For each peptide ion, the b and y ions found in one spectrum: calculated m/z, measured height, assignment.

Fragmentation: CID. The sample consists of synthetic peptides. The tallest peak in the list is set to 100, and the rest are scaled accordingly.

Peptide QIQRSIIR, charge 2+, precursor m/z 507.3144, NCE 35
175.12   55 y1
242.15   5 b2
288.20   14 y2
401.29   9 y3
443.29   14 y7++
488.32   41 y4
526.31   5 b4
613.34   5 b5
726.43   23 b6
772.48   5 y6
839.51   100 b7

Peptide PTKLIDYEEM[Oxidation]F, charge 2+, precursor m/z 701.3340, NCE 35
277.19   3 b5++
313.12   26 y2
327.20   18 b3
440.29   23 b4
442.16   16 y3
480.76   2 b8++
545.28   8 b9++
553.37   100 b5
571.21   13 y4
602.28   3 y9++
618.79   63 b10++
652.81   3 y10++
668.40   69 b6
734.27   41 y5
831.46   76 b7
849.30   45 y6
960.50   43 b8
962.38   13 y7
1075.47   12 y8
1089.55   43 b9
1203.56   10 y9
1236.58   4 b10
1304.61   4 y10

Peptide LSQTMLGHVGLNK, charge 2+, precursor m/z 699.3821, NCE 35
261.16   10 y2
329.18   3 b3
374.24   6 y3
430.23   16 b4
431.26   45 y4
512.77   3 b10++
530.33   35 y5
535.29   7 y10++
561.27   13 b5
569.31   2 b11++
599.32   27 y11++
626.33   4 b12++
642.84   48 y12++
667.39   34 y6
674.35   12 b6
724.41   100 y7
731.38   3 b7
837.49   78 y8
868.43   26 b8
967.50   41 b9
968.53   52 y9
1024.52   11 b10
1069.58   42 y10
1137.61   22 b11
1197.64   4 y11
1251.65   15 b12